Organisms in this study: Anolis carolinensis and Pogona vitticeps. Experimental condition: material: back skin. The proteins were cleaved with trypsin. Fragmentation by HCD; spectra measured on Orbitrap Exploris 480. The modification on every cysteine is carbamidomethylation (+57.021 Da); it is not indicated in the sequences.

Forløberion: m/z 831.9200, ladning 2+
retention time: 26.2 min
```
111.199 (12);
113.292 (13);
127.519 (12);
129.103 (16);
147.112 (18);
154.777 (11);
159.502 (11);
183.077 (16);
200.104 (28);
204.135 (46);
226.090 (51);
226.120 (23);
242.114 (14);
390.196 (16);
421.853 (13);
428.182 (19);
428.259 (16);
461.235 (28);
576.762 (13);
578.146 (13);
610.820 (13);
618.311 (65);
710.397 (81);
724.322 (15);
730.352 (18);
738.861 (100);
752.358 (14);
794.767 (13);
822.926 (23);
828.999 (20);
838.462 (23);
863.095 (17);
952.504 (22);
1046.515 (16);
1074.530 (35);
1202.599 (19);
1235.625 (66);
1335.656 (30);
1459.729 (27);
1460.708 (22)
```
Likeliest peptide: AQQDAQRLYQAGEGK, secure, 99%
Mods: none
Precursor error: +8.0 ppm
Bond coverage: 9 of 14
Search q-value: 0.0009
Neutral mass: 1661.825 Da
What each peak is: 204.135 is y2, 1074.530 is b9, 1335.656 is y12, 461.235 is y5, 200.104 is b2, 1202.599 is b10, 147.112 is y1, 730.352 is b13(2+), 183.077 is b2-NH3, 390.196 is y4, 129.103 is y1-H2O, 752.358 is y7, 610.820 is y11(2+)